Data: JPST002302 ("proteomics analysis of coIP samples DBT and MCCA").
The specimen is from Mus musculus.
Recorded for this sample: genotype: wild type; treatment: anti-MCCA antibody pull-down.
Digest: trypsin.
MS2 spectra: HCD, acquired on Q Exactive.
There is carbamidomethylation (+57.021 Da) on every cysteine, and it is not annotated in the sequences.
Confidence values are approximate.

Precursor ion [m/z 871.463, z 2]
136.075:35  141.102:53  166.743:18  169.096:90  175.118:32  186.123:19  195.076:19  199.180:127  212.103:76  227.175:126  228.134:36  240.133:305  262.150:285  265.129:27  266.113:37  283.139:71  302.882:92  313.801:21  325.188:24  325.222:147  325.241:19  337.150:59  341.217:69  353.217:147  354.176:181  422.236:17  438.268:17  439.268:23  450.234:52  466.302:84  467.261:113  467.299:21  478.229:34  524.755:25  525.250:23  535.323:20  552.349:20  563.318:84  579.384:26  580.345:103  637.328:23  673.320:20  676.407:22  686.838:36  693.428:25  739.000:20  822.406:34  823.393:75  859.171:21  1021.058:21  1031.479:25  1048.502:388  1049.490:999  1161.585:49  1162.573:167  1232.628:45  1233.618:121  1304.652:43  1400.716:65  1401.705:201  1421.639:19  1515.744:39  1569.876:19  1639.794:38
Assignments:
175.118,y1
262.150,y2
637.328,y5
823.393,y7
1049.490,y9
525.250,y9^2
1162.573,y10
1233.618,y11
1304.652,y12
1401.705,y13
1515.744,y14
227.175,b2
341.217,b3
438.268,b4
580.345,b6
693.428,b7
1031.479,y9-H2O
563.318,b6-NH3
676.407,b7-NH3
199.180,a2
552.349,a6
141.102,internal PA-CO
169.096,internal PA
212.103,internal NP
228.134,internal LN
240.133,internal PAA
283.139,internal NPA
325.188,internal LNP
353.217,internal PAAI
354.176,internal NPAA
673.320,internal PEGQ[+0.9840]FI
Matches:
1. ILNPAAIPEGQ[+0.9840]FIDSR (95%)
Modified residues: deamidation on Q11
Elemental formula: C78H124N20O25
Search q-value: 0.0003
Precursor neutral mass: 1740.911 Da